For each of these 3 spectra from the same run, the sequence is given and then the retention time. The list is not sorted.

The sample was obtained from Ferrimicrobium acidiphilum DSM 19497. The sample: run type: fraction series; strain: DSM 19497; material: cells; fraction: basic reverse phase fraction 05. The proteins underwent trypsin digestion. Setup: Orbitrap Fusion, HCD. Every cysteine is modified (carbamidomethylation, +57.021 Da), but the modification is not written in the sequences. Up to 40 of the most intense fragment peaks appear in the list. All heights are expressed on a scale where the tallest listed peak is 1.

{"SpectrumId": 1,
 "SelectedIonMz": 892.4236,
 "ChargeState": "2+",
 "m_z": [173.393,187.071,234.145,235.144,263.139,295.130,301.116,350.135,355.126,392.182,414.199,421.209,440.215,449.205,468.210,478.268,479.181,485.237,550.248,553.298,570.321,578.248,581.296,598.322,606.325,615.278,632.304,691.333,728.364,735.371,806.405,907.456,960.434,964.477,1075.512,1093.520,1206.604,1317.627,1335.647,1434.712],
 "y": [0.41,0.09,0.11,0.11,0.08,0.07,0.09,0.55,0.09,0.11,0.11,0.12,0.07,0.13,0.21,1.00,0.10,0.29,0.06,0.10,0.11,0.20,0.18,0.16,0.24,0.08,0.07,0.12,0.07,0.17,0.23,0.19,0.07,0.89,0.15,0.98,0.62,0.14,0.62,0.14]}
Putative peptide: GEYVEIQ[Deamidated]GTAEGAPFSK (99%)
Peak identities:
- 187.071: b2
- 234.145: y2
- 235.144: int(YV-CO)
- 263.139: int(YV)
- 350.135: b3
- 392.182: int(EYV)
- 421.209: a4
- 449.205: b4
- 478.268: y4
- 578.248: b5
- 606.325: y6
- 691.333: b6
- 735.371: y7
- 806.405: y8
- 907.456: y9
- 960.434: b9-H2O
- 964.477: y10
- 1075.512: y11-H2O
- 1093.520: y11
- 1206.604: y12
- 1317.627: y13-H2O
- 1335.647: y13
- 1434.712: y14
Eluted at 32.3 min

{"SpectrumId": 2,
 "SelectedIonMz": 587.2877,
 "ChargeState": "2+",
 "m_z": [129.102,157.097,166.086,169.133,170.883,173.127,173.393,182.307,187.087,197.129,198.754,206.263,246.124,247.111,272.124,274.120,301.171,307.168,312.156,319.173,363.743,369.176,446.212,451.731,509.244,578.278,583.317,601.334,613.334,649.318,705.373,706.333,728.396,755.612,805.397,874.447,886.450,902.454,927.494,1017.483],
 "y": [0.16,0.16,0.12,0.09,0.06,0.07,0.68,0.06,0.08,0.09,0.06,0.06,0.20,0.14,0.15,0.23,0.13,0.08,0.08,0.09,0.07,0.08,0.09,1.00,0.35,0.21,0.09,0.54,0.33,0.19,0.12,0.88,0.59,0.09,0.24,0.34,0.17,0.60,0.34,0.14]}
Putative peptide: GVDPVGACVGSR (99%)
Peak identities:
- 129.102: a2
- 157.097: b2
- 169.133: int(PV-CO)
- 197.129: int(PV)
- 272.124: b3
- 312.156: int(VDP)
- 319.173: y3
- 369.176: b4
- 451.731: y9^2
- 509.244: y10^2
- 578.278: y5
- 649.318: y6
- 706.333: y7
- 805.397: y8
- 902.454: y9
- 1017.483: y10
Eluted at 23.2 min

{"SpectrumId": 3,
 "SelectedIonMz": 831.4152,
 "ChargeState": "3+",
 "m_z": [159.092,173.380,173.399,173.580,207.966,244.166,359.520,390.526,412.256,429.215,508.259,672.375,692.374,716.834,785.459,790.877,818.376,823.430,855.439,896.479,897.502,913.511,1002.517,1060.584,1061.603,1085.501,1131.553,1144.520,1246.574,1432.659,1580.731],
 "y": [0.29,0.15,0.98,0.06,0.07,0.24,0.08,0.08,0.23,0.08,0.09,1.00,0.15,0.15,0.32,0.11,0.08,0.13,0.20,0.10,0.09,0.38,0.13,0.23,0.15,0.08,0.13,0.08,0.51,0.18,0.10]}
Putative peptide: VAQ[Deamidated]HAIAYFEDWFQIPYPAPK (90%)
Peak identities:
- 159.092: imm(W)
- 244.166: y2
- 412.256: y4
- 429.215: int(PYPA)
- 508.259: b5
- 672.375: y6
- 692.374: b7
- 716.834: b12^2
- 785.459: y7
- 855.439: b8
- 913.511: y8
- 1002.517: b9
- 1060.584: y9
- 1131.553: b10
- 1246.574: b11
- 1432.659: b12
Eluted at 46.4 min